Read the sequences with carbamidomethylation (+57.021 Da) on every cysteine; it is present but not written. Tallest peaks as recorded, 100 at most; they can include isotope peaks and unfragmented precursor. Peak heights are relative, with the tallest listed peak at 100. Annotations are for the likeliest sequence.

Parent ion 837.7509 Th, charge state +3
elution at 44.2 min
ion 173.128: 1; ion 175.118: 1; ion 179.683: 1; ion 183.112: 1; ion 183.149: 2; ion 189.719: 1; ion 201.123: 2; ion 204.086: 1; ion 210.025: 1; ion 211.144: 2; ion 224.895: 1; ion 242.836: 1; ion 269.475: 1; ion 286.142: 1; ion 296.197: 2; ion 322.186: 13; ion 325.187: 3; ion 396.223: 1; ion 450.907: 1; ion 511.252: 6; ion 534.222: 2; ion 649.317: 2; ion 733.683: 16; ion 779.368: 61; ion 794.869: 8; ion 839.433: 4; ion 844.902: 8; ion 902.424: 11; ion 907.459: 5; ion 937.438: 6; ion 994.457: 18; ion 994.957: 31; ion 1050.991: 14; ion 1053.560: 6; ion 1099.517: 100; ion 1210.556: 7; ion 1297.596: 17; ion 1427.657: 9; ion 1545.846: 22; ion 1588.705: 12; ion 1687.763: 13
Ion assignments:
175.118 → y(1) +R
322.186 → y(2) +F
779.368 → y(7)
907.459 → y(8) +K
1210.556 → y(11) +SSE
1297.596 → y(12) +S
649.317 → y(12)++
1588.705 → y(14) +YQ
794.869 → y(14)++
1687.763 → y(15) +V
937.438 → y(17)++ +AD
994.457 → y(18)++ +N
1050.991 → y(19)++ +L
1099.517 → y(20)++ +P
201.123 → b(2) +VT
183.112 → b(2)-H2O
296.197 → b(3)-H2O
173.128 → a(2)
183.149 → int(IP-CO)
211.144 → int(IP)
325.187 → int(PLN)
396.223 → int(PLNA)
511.252 → int(PLNAD)
994.957 → y(18)++ isotope
Candidates:
1. VTIPLNADVYQSSSEKPSTGDFR (0.99)
Elemental formula: C109H171N29O39
Error: +0.8 ppm
Intensity explained: 80%
Bonds covered: 13 of 22
Precursor neutral mass: 2510.231 Da

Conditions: Digestion of the proteins employed trypsin. Note that the instrument was Q Exactive.